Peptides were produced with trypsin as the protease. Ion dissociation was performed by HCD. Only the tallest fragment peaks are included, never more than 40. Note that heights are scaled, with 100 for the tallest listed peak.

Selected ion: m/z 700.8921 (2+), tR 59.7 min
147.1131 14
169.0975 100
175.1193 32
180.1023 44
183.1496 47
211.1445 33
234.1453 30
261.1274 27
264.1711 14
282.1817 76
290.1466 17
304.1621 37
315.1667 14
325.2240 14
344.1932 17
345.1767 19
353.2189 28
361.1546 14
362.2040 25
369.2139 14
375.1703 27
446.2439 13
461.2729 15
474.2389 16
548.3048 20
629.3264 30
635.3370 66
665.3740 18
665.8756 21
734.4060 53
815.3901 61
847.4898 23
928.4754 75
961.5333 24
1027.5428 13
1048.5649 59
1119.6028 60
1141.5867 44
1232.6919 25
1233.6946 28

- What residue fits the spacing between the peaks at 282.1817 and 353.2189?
  Subtraction gives 71.0372, which matches the residue mass of alanine (A) (71.0371).

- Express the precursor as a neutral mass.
  1399.770 Da, which is the difference m/z − 1.00728 multiplied by 2.

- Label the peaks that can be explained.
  {"y1 +K": 147.1131, "y2 +S": 234.1453, "y3 +Q": 362.2040, "y4 +V": 461.2729, "y5 +S": 548.3048, "y6 +S": 635.3370, "y7 +V": 734.4060, "y8 +L": 847.4898, "y9 +N": 961.5333, "y10 +S": 1048.5649, "y11 +A": 1119.6028, "y12 +L": 1232.6919, "y13²⁺ +P": 665.3740, "b2 +AP": 169.0975, "b3 +L": 282.1817, "b4 +A": 353.2189, "y3-H2O": 344.1932, "y3-NH3": 345.1767, "b3-H2O": 264.1711, "a4": 325.2240, "int PL-CO": 183.1496, "int PL": 211.1445, "int SNL": 315.1667, "int PLAS": 369.2139, "y13²⁺ iso1": 665.8756, "y12 iso1": 1233.6946}

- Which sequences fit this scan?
  APLASNLVSSVQSK (prob. 0.99)